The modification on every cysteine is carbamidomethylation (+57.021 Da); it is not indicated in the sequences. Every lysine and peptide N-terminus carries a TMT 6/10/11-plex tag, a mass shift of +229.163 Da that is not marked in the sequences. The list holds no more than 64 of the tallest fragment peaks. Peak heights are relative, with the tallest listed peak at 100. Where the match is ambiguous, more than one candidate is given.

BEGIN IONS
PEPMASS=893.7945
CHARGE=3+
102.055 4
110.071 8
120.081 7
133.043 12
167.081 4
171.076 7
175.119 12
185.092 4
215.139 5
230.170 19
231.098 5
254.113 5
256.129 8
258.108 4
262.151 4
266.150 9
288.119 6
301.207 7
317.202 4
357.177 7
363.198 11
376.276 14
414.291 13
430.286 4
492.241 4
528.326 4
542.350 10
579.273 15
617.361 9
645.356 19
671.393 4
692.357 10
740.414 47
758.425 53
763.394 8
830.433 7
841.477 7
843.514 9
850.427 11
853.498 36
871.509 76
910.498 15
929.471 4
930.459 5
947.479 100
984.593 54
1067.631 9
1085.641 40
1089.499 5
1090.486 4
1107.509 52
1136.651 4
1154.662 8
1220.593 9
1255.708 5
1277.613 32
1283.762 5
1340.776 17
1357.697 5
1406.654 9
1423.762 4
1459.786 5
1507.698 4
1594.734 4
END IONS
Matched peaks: imm E at 102.055 | imm C(cam) at 133.043 | internal PS-H2O at 167.081 | y1+ at 175.119 | internal PS at 185.092 | internal LT at 215.139 | tag ion at 230.170 | internal TE at 231.098 | internal PSA at 256.129 | internal QE at 258.108 | y2+ at 262.151 | internal TEG at 288.119 | b1+ at 301.207 | y3+ at 363.198 | b2+ at 414.291 | y4+ at 492.241 | b3+ at 542.350 | y5+ at 579.273 | b4+ at 671.393 | y6+ at 692.357 | b5-H2O+ at 740.414 | b5+ at 758.425 | y7+ at 763.394 | a6+ at 843.514 | y8+ at 850.427 | b6-H2O+ at 853.498 | b6+ at 871.509 | y9-H2O+ at 929.471 | y9-NH3+ at 930.459 | y9+ at 947.479 | b7+ at 984.593 | b8-H2O+ at 1067.631 | b8+ at 1085.641 | y10-H2O+ at 1089.499 | y10-NH3+ at 1090.486 | y10+ at 1107.509 | b9-H2O+ at 1154.662 | y11+ at 1220.593 | b10-H2O+ at 1255.708 | y12+ at 1277.613 | y13+ at 1406.654 | b12+ at 1459.786 | y14+ at 1507.698 | y15+ at 1594.734
Match: AIQESLLTSTEGLCPSALSETSR
Certainty: very strong
Other candidates: nothing close
Molecular formula: C109[13C]4H192N29[15N]O42S | Calculated monoisotopic mass: 2678.3636 Da | Error: -0.7 ppm | Matched intensity: 82% | Cleavages seen: 22 of 22 | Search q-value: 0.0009 | Taxon: Homo sapiens | Neutral mass: 2678.362 Da | Residues the ladder does not order: none

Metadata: The sample was obtained from Homo sapiens. Conditions of this sample: material: esophageal biopsy; multiplexed: Barrett's esophagus, paired adjacent normal and non-Barrett's control biopsies. Protein digestion was performed with trypsin. Measurements were performed with Q Exactive HF-X as the instrument. The peak lists were processed by MaxQuant, which moves fragments of known charge to their 1+ m/z.